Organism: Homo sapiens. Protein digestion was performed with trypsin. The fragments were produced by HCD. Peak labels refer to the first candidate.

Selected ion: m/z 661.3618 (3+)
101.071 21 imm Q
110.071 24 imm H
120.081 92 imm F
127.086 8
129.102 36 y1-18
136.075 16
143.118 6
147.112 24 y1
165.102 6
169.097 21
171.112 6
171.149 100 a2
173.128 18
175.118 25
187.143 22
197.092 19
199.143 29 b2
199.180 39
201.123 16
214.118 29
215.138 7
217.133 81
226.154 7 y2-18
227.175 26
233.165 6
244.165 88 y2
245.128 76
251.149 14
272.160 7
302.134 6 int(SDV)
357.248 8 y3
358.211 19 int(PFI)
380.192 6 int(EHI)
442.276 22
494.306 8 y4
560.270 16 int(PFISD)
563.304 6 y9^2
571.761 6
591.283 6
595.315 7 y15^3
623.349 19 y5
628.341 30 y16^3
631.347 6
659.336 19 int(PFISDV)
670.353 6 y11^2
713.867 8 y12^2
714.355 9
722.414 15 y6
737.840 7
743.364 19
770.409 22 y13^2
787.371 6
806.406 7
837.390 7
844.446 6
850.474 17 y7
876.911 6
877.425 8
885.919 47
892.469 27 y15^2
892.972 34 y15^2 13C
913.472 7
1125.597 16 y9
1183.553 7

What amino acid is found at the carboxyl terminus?
K, lysine.

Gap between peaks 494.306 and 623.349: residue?
The two peaks differ by 129.043; this matches glutamate (E), residue mass 129.043.

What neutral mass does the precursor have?
In daltons, 1981.064, from (m/z − 1.00728) × 3.

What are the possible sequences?
VVPFISDVFQQVEHIPK, probability 99%